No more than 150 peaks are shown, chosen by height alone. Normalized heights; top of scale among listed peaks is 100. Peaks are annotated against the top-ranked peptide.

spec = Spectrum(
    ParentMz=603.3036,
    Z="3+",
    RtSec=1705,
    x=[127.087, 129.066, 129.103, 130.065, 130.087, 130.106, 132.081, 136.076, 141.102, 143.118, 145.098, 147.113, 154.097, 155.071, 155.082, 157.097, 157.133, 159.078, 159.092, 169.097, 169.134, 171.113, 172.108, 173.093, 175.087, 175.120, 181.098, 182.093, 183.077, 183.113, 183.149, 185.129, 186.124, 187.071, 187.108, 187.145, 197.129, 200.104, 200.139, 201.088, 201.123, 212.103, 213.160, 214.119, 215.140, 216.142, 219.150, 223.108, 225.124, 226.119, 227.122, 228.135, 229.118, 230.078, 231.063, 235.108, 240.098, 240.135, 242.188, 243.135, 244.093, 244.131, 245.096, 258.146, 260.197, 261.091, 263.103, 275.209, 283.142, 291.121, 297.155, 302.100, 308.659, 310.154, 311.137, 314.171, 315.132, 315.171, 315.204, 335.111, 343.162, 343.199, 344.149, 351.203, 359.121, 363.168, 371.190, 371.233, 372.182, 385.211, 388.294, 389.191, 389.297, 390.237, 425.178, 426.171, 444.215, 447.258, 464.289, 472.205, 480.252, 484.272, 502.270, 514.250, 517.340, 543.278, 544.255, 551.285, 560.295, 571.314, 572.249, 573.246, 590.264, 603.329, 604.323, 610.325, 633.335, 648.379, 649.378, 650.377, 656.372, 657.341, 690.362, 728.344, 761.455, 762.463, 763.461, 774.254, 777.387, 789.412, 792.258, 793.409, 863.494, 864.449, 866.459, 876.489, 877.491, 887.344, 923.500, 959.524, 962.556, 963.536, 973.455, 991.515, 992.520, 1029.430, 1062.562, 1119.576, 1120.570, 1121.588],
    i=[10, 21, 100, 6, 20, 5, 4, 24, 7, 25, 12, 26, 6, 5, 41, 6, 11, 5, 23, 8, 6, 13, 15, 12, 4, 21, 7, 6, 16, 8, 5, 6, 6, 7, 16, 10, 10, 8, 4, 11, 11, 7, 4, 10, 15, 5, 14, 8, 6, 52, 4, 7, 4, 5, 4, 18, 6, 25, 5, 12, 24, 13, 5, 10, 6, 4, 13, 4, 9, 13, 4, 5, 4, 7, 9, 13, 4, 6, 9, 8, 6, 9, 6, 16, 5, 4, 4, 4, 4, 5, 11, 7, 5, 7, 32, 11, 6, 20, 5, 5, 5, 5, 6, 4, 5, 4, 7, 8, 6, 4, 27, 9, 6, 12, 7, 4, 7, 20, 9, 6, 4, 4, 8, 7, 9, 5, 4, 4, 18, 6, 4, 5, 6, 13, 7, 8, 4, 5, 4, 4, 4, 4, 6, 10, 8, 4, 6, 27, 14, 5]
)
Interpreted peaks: 129.103 y1-H2O, 130.087 y1-NH3, 130.106 y1-H2O isotope, 147.113 y1, 172.108 a2, 182.093 b2-H2O, 183.077 b2-NH3, 200.104 b2, 228.135 internal VGA, 240.098 b3-NH3, 242.188 y2-H2O, 244.093 internal GAD, 245.096 internal GAD isotope, 260.197 y2, 302.100 internal ADD, 310.154 b4-H2O, 311.137 b4-NH3, 315.132 internal AGAD, 343.162 internal VGAD, 344.149 internal DDL, 359.121 internal GADD, 371.233 internal EKI, 388.294 y3, 389.297 y3 isotope, 425.178 b5-H2O, 426.171 b5-NH3, 502.270 internal LMEK, 517.340 y4, 551.285 y10-H2O++, 560.295 y10++, 572.249 b6-H2O, 590.264 b6, 648.379 y5, 649.378 y5 isotope, 650.377 y5 2nd isotope, 728.344 b8-H2O, 761.455 y6, 762.463 y6 isotope, 763.461 y6 2nd isotope, 876.489 y7, 877.491 y7 isotope, 991.515 y8, 992.520 y8 isotope, 1029.430 b11-H2O, 1062.562 y9, 1119.576 y10, 1120.570 y10 isotope
Candidate: QAGADFVGADDLMEKIK
ID confidence: near certain, 99%
Mods: none
Chemical formula: C78H126N20O27S
Theoretical neutral mass: 1806.8822 Da
Error: +3.7 ppm
Explained intensity: 37%
Bond coverage: 12 of 16
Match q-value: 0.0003
From protein: Large ribosomal subunit protein uL1 (rplA, A0A0K2G9K8)
Location: 85-101
Species: Nitrospira moscoviensis
Order taken from the database: Q1-A2, G3-F6

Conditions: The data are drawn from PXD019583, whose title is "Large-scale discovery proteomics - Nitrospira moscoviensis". Organism(s): Nitrospira moscoviensis. Conditions of this sample: strain: M-1; genome: NZ_CP011801.1; material: cells; medium: NOB mineral salts medium with nitrite; setting: membrane bioreactor, steady state; extract: membrane protein fraction (DDM solubilised). Proteins were subjected to digestion with trypsin. Note that the instrument was Q Exactive.